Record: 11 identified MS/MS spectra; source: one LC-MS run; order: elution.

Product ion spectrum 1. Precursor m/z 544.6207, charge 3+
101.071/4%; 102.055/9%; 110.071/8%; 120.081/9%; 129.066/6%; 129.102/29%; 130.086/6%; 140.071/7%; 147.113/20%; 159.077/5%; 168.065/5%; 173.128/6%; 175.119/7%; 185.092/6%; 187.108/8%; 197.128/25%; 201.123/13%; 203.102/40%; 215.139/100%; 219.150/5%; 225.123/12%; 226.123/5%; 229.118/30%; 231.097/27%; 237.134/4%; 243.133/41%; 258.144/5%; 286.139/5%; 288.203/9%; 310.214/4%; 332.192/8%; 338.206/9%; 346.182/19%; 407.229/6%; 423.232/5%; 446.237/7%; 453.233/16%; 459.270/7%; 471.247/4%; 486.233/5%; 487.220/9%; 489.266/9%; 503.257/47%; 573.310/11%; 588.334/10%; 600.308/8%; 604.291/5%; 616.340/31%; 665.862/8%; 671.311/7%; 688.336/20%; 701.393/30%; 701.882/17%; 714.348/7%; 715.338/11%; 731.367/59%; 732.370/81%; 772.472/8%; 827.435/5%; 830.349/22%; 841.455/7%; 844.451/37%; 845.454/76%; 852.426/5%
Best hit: TEASLDDKAIVAAAEK (0.90)
Peak annotations: [(102.055, "imm(E)"), (129.102, "y1-H2O"), (130.086, "y1-NH3"), (147.113, "y1"), (203.102, "a2"), (231.097, "b2"), (258.144, "y2-H2O"), (489.266, "y5"), (588.334, "y6"), (665.862, "y13^2")]
Further peaks fit a co-eluting peptide: EIIDLGNGQK, charge 2, m/z 543.79; its peaks: b2 243.133, y3 332.192, y4 446.237, b4 471.247, y5 503.257, y6 616.340, y7 731.367, y8 844.451

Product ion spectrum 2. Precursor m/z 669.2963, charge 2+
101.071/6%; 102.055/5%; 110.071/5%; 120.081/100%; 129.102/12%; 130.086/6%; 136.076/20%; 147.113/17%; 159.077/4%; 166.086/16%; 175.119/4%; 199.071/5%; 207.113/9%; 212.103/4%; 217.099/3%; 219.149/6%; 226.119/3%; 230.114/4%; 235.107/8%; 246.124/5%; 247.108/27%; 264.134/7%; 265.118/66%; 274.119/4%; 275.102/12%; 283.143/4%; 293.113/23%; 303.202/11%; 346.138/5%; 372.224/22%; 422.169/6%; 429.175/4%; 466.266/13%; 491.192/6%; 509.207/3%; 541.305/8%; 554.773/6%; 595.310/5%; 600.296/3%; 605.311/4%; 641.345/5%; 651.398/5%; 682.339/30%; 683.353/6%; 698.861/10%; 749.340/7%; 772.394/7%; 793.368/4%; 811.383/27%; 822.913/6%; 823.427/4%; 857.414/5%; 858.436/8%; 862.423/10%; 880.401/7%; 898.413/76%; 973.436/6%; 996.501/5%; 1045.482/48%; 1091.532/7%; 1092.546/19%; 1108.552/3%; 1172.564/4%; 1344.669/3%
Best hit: EYFSESEYGVK (0.99)
Peak annotations: [(102.055, "a1"), (120.081, "imm(F)"), (129.102, "y1-H2O"), (130.086, "y1-NH3"), (136.076, "imm(Y)"), (147.113, "y1"), (207.113, "internal-FS-CO"), (217.099, "internal-FS-H2O"), (235.107, "internal-FS"), (265.118, "a2"), (275.102, "b2-H2O"), (293.113, "b2"), (303.202, "y3"), (422.169, "b3-H2O"), (466.266, "y4"), (509.207, "b4-H2O"), (595.310, "y5"), (682.339, "y6"), (793.368, "y7-H2O"), (811.383, "y7"), (880.401, "y8-H2O"), (898.413, "y8"), (1045.482, "y9")]

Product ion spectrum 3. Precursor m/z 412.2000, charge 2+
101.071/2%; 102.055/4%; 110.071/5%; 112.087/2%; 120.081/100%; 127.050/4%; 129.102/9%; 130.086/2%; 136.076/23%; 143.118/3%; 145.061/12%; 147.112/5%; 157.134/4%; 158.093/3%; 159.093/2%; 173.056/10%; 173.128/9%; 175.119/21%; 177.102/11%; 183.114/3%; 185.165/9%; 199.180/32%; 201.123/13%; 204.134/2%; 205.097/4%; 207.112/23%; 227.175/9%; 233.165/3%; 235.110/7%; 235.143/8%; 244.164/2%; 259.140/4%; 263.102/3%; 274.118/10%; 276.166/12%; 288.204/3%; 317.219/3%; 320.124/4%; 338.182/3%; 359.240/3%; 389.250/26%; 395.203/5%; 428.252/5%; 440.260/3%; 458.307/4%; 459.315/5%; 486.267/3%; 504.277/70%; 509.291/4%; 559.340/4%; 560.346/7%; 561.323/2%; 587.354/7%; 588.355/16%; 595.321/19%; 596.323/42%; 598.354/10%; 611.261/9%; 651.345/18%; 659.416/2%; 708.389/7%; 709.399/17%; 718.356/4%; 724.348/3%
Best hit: DGFDLTR (0.95)
Peak annotations: [(112.087, "imm(R-NH3)"), (120.081, "imm(F)"), (145.061, "a2"), (158.093, "y1-NH3"), (173.056, "b2"), (175.119, "y1"), (177.102, "internal-GF-CO"), (205.097, "internal-GF"), (259.140, "y2-NH3"), (263.102, "internal-FD"), (276.166, "y2"), (320.124, "b3"), (389.250, "y3"), (486.267, "y4-H2O"), (504.277, "y4"), (651.345, "y5")]

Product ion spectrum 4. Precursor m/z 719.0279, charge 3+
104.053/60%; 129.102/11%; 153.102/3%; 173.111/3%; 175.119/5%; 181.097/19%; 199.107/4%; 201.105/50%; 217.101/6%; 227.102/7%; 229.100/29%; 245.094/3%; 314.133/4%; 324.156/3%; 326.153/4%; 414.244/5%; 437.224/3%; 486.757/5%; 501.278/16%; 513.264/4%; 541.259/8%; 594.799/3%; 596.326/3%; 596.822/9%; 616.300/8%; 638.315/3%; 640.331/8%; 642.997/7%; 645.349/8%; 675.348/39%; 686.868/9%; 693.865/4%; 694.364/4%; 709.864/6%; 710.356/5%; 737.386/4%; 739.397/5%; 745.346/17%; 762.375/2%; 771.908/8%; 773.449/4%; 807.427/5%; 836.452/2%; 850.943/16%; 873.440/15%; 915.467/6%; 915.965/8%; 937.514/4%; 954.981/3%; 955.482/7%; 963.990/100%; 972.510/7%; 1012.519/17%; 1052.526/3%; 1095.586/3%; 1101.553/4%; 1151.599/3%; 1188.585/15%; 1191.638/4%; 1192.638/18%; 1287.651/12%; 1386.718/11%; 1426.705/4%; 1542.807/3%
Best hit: MPPESAGVVVSEVKEDSPAAR (0.99)
Peak annotations: [(104.053, "imm(M)"), (175.119, "y1"), (199.107, "internal-PE-CO"), (201.105, "a2"), (227.102, "internal-PE"), (229.100, "b2"), (314.133, "internal-PES"), (324.156, "internal-PPE"), (326.153, "b3"), (414.244, "y4"), (437.224, "y8^2"), (486.757, "y9^2"), (501.278, "y5"), (541.259, "internal-PESAGV"), (594.799, "y11^2"), (616.300, "y6"), (642.997, "y19^3"), (675.348, "y20^3"), (693.865, "y13^2"), (694.364, "y13^2 M+1"), (745.346, "y7"), (771.908, "y15^2"), (807.427, "y16^2"), (850.943, "y17^2"), (873.440, "y8"), (915.467, "y18^2"), (915.965, "y18^2 M+1"), (954.981, "y19-H2O^2"), (955.482, "y19-H2O^2 M+1"), (963.990, "y19^2"), (972.510, "y9"), (1012.519, "y20^2"), (1101.553, "y10"), (1188.585, "y11"), (1287.651, "y12"), (1386.718, "y13"), (1542.807, "y15")]

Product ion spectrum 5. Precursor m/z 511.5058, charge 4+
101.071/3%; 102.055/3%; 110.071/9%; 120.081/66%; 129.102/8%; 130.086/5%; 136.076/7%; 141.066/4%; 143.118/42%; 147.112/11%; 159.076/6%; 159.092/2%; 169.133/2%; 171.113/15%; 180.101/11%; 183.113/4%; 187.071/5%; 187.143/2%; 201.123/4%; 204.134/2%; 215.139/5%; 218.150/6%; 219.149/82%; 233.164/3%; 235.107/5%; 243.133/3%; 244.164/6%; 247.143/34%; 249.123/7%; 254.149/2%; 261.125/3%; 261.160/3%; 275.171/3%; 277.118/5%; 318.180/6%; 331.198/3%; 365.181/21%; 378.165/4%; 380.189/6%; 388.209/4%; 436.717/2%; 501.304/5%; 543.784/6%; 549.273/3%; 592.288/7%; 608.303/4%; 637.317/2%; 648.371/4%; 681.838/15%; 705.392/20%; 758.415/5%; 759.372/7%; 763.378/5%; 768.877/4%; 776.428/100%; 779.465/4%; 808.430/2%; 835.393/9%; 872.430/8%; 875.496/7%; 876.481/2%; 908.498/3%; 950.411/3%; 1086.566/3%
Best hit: LM(ox)VFPHDIEYEQHLAGK (0.90)
Peak annotations: [(101.071, "imm(Q)"), (102.055, "imm(E)"), (110.071, "imm(H)"), (120.081, "imm(F)"), (129.102, "y1-H2O"), (130.086, "y1-NH3"), (136.076, "imm(Y)"), (147.112, "y1"), (204.134, "y2"), (261.125, "b2"), (275.171, "y3"), (768.877, "y13^2")]
Further peaks fit a co-eluting peptide: FVAGFIGSPK, charge 2, m/z 511.79; its peaks: y2 244.164, b2 247.143, b3 318.180, y3 331.198, y5 501.304, y6 648.371, y7 705.392, y8 776.428, y9 875.496

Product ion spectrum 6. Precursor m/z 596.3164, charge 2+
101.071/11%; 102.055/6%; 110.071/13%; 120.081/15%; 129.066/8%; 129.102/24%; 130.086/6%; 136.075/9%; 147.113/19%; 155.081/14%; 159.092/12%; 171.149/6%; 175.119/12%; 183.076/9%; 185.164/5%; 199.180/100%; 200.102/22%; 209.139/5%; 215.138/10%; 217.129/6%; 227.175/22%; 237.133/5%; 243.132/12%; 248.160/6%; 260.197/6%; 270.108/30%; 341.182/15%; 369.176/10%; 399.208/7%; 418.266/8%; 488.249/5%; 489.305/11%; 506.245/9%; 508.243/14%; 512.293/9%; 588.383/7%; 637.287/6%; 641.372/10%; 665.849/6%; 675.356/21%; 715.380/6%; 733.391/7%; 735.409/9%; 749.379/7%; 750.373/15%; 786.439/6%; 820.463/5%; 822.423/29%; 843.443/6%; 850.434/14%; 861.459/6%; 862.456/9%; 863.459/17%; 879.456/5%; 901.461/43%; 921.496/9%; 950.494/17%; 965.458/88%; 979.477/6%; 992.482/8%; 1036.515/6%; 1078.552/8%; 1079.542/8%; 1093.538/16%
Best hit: LIDDM(ox)VASALK (0.99)
Peak annotations: [(129.102, "y1-H2O"), (130.086, "y1-NH3"), (147.113, "y1"), (199.180, "a2"), (227.175, "b2"), (260.197, "y2"), (418.266, "y4"), (489.305, "y5"), (735.409, "y7"), (786.439, "y8-CH4SO"), (850.434, "y8"), (901.461, "y9-CH4SO"), (965.458, "y9"), (1078.552, "y10")]

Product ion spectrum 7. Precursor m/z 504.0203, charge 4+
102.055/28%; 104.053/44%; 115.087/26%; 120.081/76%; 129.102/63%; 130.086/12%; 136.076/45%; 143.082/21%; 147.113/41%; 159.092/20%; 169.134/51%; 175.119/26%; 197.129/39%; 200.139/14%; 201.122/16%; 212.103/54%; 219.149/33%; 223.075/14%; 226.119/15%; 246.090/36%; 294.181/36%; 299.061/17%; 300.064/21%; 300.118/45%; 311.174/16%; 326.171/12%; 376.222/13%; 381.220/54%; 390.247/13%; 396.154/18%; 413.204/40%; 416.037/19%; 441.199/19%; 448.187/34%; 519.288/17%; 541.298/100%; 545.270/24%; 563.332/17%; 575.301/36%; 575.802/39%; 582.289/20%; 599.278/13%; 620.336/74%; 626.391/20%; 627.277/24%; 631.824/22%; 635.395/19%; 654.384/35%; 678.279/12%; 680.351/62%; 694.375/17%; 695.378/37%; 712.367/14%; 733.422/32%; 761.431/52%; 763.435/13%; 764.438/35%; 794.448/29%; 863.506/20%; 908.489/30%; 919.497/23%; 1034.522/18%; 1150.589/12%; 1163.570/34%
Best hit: KIPSDIPVEDWITESKR (0.99)
Peak annotations: [(102.055, "imm(E)"), (159.092, "imm(W)"), (175.119, "y1"), (300.118, "internal-PSD"), (326.171, "internal-DIP"), (376.222, "b7^2"), (390.247, "y3"), (413.204, "internal-IPSD"), (441.199, "internal-PVED"), (519.288, "y4"), (541.298, "b5"), (582.289, "y9^2"), (620.336, "y5"), (626.391, "a6"), (627.277, "internal-PVEDW"), (631.824, "y10^2"), (654.384, "b6"), (680.351, "y11^2"), (733.422, "y6"), (919.497, "y7"), (1034.522, "y8"), (1163.570, "y9")]

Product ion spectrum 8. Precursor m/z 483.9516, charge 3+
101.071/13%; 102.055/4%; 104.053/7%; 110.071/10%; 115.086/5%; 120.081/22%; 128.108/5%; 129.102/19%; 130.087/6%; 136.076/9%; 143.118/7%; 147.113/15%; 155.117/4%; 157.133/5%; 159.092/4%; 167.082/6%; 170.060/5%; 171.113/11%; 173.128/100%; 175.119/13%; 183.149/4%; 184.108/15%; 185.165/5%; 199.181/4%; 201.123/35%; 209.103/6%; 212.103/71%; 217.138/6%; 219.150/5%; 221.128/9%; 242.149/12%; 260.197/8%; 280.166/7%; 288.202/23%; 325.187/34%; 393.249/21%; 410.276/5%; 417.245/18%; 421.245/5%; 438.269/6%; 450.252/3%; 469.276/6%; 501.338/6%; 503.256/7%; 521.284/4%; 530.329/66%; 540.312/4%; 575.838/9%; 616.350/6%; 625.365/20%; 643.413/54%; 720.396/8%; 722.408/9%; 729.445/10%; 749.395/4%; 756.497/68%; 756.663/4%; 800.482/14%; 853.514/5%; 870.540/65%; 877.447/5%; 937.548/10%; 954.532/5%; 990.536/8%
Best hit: TVVAAAHALDQLLK (0.99)
Peak annotations: [(101.071, "imm(Q)"), (110.071, "imm(H)"), (129.102, "y1-H2O"), (130.087, "y1-NH3"), (147.113, "y1"), (173.128, "a2"), (201.123, "b2"), (242.149, "internal-VAA"), (260.197, "y2"), (469.276, "y8^2"), (501.338, "y4"), (540.312, "y10^2"), (575.838, "y11^2"), (625.365, "y12^2"), (729.445, "y6"), (800.482, "y7"), (937.548, "y8")]
Further peaks fit a co-eluting peptide: PNLLLELR, charge 2, m/z 484.30; its peaks: y1 175.119, b2 212.103, y2 288.202, b3 325.187, y3 417.245, b4 438.269, y4 530.329, y5 643.413, y6 756.497, y7 870.540

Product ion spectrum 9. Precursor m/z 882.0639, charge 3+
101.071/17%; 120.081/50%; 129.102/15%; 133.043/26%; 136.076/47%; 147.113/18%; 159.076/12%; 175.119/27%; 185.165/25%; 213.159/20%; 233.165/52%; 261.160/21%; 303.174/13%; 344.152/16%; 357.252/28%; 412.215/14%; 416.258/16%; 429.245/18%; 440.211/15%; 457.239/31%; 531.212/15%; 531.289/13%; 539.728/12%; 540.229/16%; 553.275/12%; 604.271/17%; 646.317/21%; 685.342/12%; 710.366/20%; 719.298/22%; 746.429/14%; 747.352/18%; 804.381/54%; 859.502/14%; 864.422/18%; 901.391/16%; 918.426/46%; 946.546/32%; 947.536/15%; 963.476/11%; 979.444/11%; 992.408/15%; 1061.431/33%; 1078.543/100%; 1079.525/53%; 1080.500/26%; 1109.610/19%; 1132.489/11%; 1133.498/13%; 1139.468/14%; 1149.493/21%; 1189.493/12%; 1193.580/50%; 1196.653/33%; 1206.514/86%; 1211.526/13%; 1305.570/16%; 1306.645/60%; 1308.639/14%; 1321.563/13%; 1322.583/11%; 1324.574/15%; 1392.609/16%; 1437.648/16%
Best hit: FLPGSYAQDC(cam)LSVGAC(cam)NGTDDLQR (0.99)
Peak annotations: [(101.071, "imm(Q)"), (120.081, "imm(F)"), (133.043, "imm(C(cam))"), (136.076, "imm(Y)"), (159.076, "internal-GT"), (175.119, "y1"), (233.165, "a2"), (261.160, "b2"), (303.174, "y2"), (416.258, "y3"), (531.212, "y9-NH3^2"), (531.289, "y4"), (539.728, "y9^2"), (604.271, "internal-PGSYAQ"), (646.317, "y5"), (747.352, "y6"), (804.381, "y7"), (864.422, "b8"), (901.391, "y8-NH3"), (918.426, "y8"), (979.444, "b9"), (1061.431, "y9-NH3"), (1132.489, "y10-NH3"), (1133.498, "y10-NH3 M+1"), (1139.468, "b10"), (1149.493, "y10"), (1189.493, "y11-NH3"), (1206.514, "y11"), (1305.570, "y12"), (1321.563, "b12-H2O"), (1322.583, "b12-NH3"), (1392.609, "y13")]

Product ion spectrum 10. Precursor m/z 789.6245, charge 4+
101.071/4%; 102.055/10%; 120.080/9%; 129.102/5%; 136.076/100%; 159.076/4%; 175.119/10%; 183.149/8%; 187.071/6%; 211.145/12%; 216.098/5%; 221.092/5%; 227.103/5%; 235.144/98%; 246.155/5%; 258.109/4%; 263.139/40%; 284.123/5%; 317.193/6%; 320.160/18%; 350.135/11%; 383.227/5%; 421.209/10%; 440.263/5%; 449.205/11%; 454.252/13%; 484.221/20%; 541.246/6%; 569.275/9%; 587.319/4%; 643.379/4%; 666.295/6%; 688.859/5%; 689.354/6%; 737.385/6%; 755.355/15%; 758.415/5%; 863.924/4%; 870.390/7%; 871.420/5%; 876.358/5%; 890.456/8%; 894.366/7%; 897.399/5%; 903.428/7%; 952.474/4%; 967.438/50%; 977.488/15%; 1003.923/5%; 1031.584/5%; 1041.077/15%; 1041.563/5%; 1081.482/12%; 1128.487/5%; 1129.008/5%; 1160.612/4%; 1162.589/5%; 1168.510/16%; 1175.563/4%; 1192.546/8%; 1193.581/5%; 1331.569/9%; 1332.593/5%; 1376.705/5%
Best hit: VYGEPLIQHLTLDESEYSNPDWDHAAR (0.99)
Peak annotations: [(101.071, "imm(Q)"), (102.055, "imm(E)"), (136.076, "imm(Y)"), (159.076, "internal-GE-CO"), (175.119, "y1"), (183.149, "internal-PL-CO"), (187.071, "internal-GE"), (211.145, "internal-PL"), (221.092, "internal-YG"), (227.103, "internal-EP"), (235.144, "a2"), (246.155, "y2"), (263.139, "b2"), (284.123, "internal-GEP"), (317.193, "y3"), (320.160, "b3"), (350.135, "internal-YGE"), (421.209, "a4"), (449.205, "b4"), (454.252, "y4"), (484.221, "y8^2"), (541.246, "y9^2"), (569.275, "y5"), (666.295, "y11^2"), (755.355, "y6"), (870.390, "y7"), (967.438, "y8"), (1081.482, "y9"), (1128.487, "y19^2"), (1168.510, "y10"), (1331.569, "y11")]

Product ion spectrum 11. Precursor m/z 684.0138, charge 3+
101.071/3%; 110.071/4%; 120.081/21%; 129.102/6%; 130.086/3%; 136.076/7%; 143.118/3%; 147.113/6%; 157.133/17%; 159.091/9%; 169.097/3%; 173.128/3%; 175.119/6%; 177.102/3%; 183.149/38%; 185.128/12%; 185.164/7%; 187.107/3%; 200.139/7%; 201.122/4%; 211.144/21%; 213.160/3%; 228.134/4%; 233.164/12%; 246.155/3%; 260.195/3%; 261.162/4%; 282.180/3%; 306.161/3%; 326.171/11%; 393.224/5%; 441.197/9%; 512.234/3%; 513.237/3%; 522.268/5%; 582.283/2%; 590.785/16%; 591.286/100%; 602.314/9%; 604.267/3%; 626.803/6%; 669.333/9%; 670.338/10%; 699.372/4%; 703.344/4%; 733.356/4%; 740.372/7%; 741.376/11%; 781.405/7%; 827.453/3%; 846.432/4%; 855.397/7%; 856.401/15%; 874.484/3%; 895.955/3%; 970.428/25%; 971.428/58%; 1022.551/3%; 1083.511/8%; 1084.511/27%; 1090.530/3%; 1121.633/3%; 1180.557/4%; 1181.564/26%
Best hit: FINNPDEVVEDTVKGFVK (0.90)
Peak annotations: [(120.081, "imm(F)"), (129.102, "y1-H2O"), (130.086, "y1-NH3"), (147.113, "y1"), (233.164, "a2"), (261.162, "b2"), (781.405, "y14^2"), (1022.551, "y9"), (1121.633, "y10")]
Further peaks fit a co-eluting peptide: LAPLDDAFEFAR, charge 2, m/z 682.85; its peaks: y1 175.119, b2 185.128, y2 246.155, b3 282.180, y3 393.224, y4 522.268, y5 669.333, y6 740.372, y7 855.397, y8 970.428, y9 1083.511, y10 1180.557

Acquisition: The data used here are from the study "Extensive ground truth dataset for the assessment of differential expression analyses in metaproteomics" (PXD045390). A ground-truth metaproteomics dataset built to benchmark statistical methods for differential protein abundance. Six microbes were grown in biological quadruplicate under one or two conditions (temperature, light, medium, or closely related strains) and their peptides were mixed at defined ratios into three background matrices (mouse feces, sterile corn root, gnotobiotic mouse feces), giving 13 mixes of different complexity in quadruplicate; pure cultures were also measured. Protease used: trypsin. Spectra were recorded on Orbitrap Exploris 480 using HCD fragmentation.